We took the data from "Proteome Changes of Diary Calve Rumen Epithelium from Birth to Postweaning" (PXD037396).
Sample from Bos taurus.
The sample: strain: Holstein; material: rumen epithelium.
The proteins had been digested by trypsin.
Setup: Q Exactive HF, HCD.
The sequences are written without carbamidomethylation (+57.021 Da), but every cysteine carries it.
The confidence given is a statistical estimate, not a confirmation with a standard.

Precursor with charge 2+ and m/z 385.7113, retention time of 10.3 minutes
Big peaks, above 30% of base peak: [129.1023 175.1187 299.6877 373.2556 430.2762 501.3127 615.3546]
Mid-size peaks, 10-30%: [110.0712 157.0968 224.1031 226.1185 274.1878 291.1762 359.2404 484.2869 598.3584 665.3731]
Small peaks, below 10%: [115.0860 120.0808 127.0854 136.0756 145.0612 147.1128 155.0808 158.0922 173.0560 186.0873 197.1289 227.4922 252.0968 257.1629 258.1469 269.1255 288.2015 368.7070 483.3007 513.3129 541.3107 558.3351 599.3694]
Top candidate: DGPQVVR, high, 98%
Mods: none | Chemical formula: C32H55N11O11 | Explained intensity: 46% | Backbone bonds with an ion: 5 of 6 | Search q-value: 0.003 | Measured neutral mass: 769.408 Da
Explained peaks: 175.1187 (y1), 274.1878 (y2), 373.2556 (y3), 501.3127 (y4), 598.3584 (y5), 299.6877 (y5++), 173.0560 (b2), 158.0922 (y1-NH3), 257.1629 (y2-NH3), 483.3007 (y4-H2O), 484.2869 (y4-NH3), 291.1762 (y5-NH3++), 252.0968 (b3-H2O), 145.0612 (a2), 127.0854 (internal-GP-CO), 155.0808 (internal-GP), 226.1185 (internal-PQ)